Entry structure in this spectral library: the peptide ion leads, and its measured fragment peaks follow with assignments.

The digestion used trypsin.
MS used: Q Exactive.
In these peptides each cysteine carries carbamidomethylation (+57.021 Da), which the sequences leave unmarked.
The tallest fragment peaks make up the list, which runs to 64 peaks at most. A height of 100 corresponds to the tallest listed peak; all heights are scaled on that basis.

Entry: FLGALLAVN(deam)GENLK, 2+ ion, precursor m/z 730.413
m=111.987;h=4
m=120.081;h=100 (imm F)
m=129.102;h=7 (y1-H2O)
m=136.076;h=30
m=147.113;h=8 (y1)
m=171.113;h=6 (LG internal)
m=173.128;h=9
m=175.119;h=6
m=183.149;h=4
m=185.128;h=4 (AL internal)
m=187.071;h=3 (GE internal)
m=197.129;h=4
m=199.181;h=7 (LL-CO internal)
m=201.124;h=2
m=205.102;h=3
m=211.144;h=5
m=218.060;h=2
m=227.174;h=5 (LL internal)
m=233.165;h=47 (a2)
m=242.150;h=34 (LGA internal)
m=249.160;h=14
m=259.179;h=2
m=260.198;h=4 (y2)
m=261.160;h=25 (b2)
m=262.118;h=3
m=298.213;h=3 (ALL internal)
m=301.115;h=7 (GEN internal)
m=301.226;h=3
m=302.099;h=2 (N(deam)GE internal)
m=310.213;h=7
m=313.187;h=3
m=318.182;h=37 (b3)
m=327.240;h=4
m=329.221;h=2
m=344.198;h=5
m=355.235;h=10 (LGAL internal)
m=360.192;h=3
m=361.224;h=11 (a4)
m=374.240;h=11 (y3)
m=389.218;h=10 (b4)
m=399.113;h=3
m=416.142;h=7 (N(deam)GEN internal)
m=457.281;h=9
m=474.309;h=5 (a5)
m=482.231;h=4
m=497.255;h=2
m=502.299;h=3 (b5)
m=512.200;h=3
m=515.211;h=3
m=529.226;h=5
m=553.274;h=3
m=560.307;h=27 (y5)
m=654.318;h=14
m=658.300;h=4 (y6-NH3)
m=675.331;h=45 (y6)
m=769.346;h=11
m=774.396;h=22 (y7)
m=845.436;h=26 (y8)
m=917.419;h=4
m=958.520;h=22 (y9)
m=1071.601;h=3 (y10)
m=1199.666;h=6 (y12)
m=1219.627;h=3
m=1389.127;h=3
Match confidence: 0.99

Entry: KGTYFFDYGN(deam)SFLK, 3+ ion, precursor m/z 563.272
m=119.050;h=7
m=120.081;h=100 (imm F)
m=129.103;h=23 (y1-H2O)
m=130.087;h=13 (y1-NH3)
m=136.076;h=81 (imm Y)
m=147.113;h=20 (y1)
m=157.097;h=3
m=175.120;h=6
m=186.124;h=4 (b2)
m=199.181;h=3
m=200.140;h=5
m=201.124;h=4
m=207.113;h=2 (SF-CO internal)
m=216.098;h=2
m=228.135;h=4
m=233.165;h=4
m=235.108;h=7 (SF internal)
m=251.103;h=9
m=258.145;h=4
m=260.197;h=12 (y2)
m=263.103;h=7 (FD internal)
m=267.149;h=3
m=270.181;h=4
m=283.145;h=3 (YF-CO internal)
m=287.171;h=2 (b3)
m=294.181;h=7
m=304.129;h=5 (GTY-H2O internal)
m=311.139;h=2 (YF internal)
m=322.140;h=2 (GTY internal)
m=332.125;h=5 (N(deam)SF-H2O internal)
m=347.125;h=5
m=350.135;h=2 (N(deam)SF internal)
m=361.152;h=6
m=361.183;h=3
m=386.628;h=3
m=386.657;h=3
m=389.241;h=2
m=407.266;h=11 (y3)
m=434.244;h=2
m=450.234;h=13 (b4)
m=492.246;h=9
m=494.297;h=23 (y4)
m=520.241;h=2
m=520.351;h=4
m=566.295;h=3
m=569.311;h=10 (a5)
m=579.292;h=11 (b5-H2O)
m=597.304;h=32 (b5)
m=609.324;h=17 (y5)
m=611.363;h=7
m=666.347;h=61 (y6)
m=716.373;h=2 (a6)
m=729.421;h=2
m=731.436;h=2
m=744.376;h=8 (b6)
m=829.410;h=19 (y7)
m=842.398;h=3
m=859.400;h=48 (b7)
m=926.422;h=3 (y8-H2O)
m=944.436;h=8 (y8)
m=1043.291;h=2
m=1085.304;h=2
m=1546.387;h=8
m=1546.631;h=10
Match confidence: 0.99

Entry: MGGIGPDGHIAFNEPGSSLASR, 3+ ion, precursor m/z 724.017
m=155.082;h=2 (GP internal)
m=175.119;h=3 (y1)
m=189.069;h=6 (b2)
m=200.139;h=4
m=201.124;h=1 (SL internal)
m=246.091;h=19 (b3)
m=287.136;h=2
m=308.172;h=2 (GHI internal)
m=331.180;h=11
m=333.189;h=4 (y3)
m=340.199;h=1
m=407.168;h=3 (PDGH internal)
m=436.194;h=3
m=446.273;h=3 (y4)
m=464.190;h=7
m=520.252;h=2 (PDGHI internal)
m=533.305;h=6 (y5)
m=549.279;h=6
m=577.274;h=10 (b12++)
m=591.290;h=4 (PDGHIA internal)
m=617.817;h=4
m=620.339;h=7 (y6)
m=648.311;h=6
m=677.359;h=21 (y7)
m=692.410;h=1
m=756.400;h=7 (y8-H2O)
m=757.392;h=4 (y8-NH3)
m=774.411;h=100 (y8)
m=794.363;h=1 (a9)
m=795.378;h=4
m=804.408;h=2
m=822.358;h=4 (b9)
m=852.408;h=2
m=885.441;h=4 (y9-H2O)
m=903.454;h=7 (y9)
m=904.468;h=3
m=909.421;h=4
m=935.438;h=2 (b10)
m=981.447;h=1
m=1000.473;h=1 (y10-NH3)
m=1006.528;h=4
m=1007.484;h=3
m=1010.455;h=2
m=1017.491;h=14 (y10)
m=1019.994;h=1 (y21++)
m=1038.462;h=6
m=1135.516;h=1
m=1136.546;h=1
m=1137.569;h=1
m=1153.542;h=4 (b12)
m=1164.560;h=19 (y11)
m=1217.585;h=3 (y12-H2O)
m=1218.588;h=3 (y12-NH3)
m=1234.626;h=4
m=1235.604;h=34 (y12)
m=1237.599;h=6
m=1348.691;h=16 (y13)
m=1350.687;h=3
m=1396.640;h=2 (b14)
m=1584.911;h=2
m=1585.173;h=1
m=1754.829;h=2 (y17)
m=1811.865;h=14 (y18)
m=2170.023;h=9 (precursor)
Match confidence: 0.99

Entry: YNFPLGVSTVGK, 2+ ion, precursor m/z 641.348
m=101.072;h=3
m=102.055;h=2
m=104.054;h=2
m=108.642;h=2
m=108.767;h=2
m=110.072;h=3
m=115.738;h=2
m=119.050;h=2
m=120.081;h=36 (imm F)
m=129.102;h=19 (y1-H2O)
m=130.086;h=4 (y1-NH3)
m=136.076;h=100 (imm Y)
m=143.118;h=2
m=147.113;h=12 (y1)
m=157.097;h=2 (GV internal)
m=157.134;h=11
m=169.134;h=2
m=173.095;h=2
m=175.120;h=4
m=183.149;h=4 (PL-CO internal)
m=185.165;h=5
m=186.124;h=5 (y2-H2O)
m=187.144;h=9
m=191.083;h=3
m=204.134;h=15 (y2)
m=211.144;h=5 (PL internal)
m=228.134;h=4
m=230.116;h=2
m=233.093;h=27
m=237.124;h=27
m=250.119;h=4 (a2)
m=261.087;h=22 (b2-NH3)
m=265.118;h=8
m=268.166;h=11 (PLG internal)
m=278.115;h=54 (b2)
m=303.203;h=9 (y3)
m=339.239;h=4
m=367.235;h=11 (PLGV internal)
m=380.160;h=7
m=415.235;h=3 (FPLG internal)
m=429.258;h=4 (y9++)
m=462.819;h=4
m=491.281;h=11 (y5)
m=537.301;h=5
m=636.371;h=4
m=647.373;h=16 (y7)
m=760.456;h=11 (y8)
m=763.371;h=4
m=834.409;h=4
m=857.506;h=42 (y9)
Match confidence: 0.99